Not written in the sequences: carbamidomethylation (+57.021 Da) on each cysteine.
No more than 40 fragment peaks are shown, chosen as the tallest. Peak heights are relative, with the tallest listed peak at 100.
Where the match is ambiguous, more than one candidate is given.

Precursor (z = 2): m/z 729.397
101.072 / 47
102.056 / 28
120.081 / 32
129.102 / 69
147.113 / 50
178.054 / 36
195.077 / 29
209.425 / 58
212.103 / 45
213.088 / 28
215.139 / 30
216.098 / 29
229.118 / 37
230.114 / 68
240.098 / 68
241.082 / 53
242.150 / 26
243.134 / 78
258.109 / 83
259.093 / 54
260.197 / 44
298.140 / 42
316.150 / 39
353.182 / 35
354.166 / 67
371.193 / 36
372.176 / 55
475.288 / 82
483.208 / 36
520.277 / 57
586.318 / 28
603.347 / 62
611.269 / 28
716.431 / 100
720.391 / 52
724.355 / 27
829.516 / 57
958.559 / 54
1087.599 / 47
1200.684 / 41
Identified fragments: 147.113 -> y1; 260.197 -> y2; 475.288 -> y4; 603.347 -> y5; 716.431 -> y6; 829.516 -> y7; 958.559 -> y8; 1087.599 -> y9; 1200.684 -> y10; 258.109 -> b2; 371.193 -> b3; 129.102 -> y1-H2O; 586.318 -> y5-NH3; 240.098 -> b2-H2O; 241.082 -> b2-NH3; 353.182 -> b3-H2O; 354.166 -> b3-NH3; 483.208 -> b4-NH3; 611.269 -> b5-H2O; 724.355 -> b6-H2O; 101.072 -> a1; 230.114 -> a2; 720.391 -> prec-H2O++; 215.139 -> int EL-CO; 216.098 -> int QS; 242.150 -> int IQ; 243.134 -> int EL; 259.093 -> int EE; 372.176 -> int ELE; 102.056 -> immonium E
Best candidate: QELEEIIQSQLK, 99%
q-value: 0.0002; Neutral mass: 1456.779 Da; Order taken from the database: Q1-E2, S9-Q10

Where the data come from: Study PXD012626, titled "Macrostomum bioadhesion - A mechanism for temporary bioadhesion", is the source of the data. Taxon: Macrostomum lignano. Experimental condition: strain: DV1; material: tail tissue; extract: deglycosylated. The enzyme used for digestion was trypsin. Mass spectrometer: Q Exactive. Fragmentation method: HCD.